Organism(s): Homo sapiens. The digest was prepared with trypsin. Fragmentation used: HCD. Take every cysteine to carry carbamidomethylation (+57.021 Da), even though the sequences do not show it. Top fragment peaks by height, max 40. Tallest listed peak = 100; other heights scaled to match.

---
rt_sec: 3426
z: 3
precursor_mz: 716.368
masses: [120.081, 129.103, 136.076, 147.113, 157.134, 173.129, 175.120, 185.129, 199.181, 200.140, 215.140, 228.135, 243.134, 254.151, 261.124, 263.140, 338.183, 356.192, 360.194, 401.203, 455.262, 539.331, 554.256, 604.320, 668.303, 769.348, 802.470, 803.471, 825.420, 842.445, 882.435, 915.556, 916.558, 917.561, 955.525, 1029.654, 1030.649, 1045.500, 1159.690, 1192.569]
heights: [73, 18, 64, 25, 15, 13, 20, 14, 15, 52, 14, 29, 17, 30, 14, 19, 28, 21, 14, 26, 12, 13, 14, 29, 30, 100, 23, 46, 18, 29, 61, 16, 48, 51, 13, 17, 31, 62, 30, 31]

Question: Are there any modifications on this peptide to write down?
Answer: No reportable modification.

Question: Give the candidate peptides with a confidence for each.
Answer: NIQVTGSAALFYLTNSEYR
How sure: firm, 99%
Other possibilities: none in contention

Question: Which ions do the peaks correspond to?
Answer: 120.08: immonium F, 136.08: immonium Y, 157.13: internal AL-CO, 175.12: y1, 185.13: internal AL, 200.14: a2, 215.14: internal LT, 228.14: b2, 338.18: y2, 356.19: b3, 455.26: b4, 554.26: y4, 668.30: y5, 769.35: y6, 825.42: b9-NH3, 842.45: b9, 882.44: y7, 955.53: b10, 1045.50: y8, 1192.57: y9

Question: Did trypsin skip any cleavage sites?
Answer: No, none.

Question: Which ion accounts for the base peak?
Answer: For m/z 769.348, the assignment is y6: the last 6 residues (TNSEYR), charge 1+.

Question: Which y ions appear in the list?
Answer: y1, y2, y4, y5, y6, y7, y8 and y9.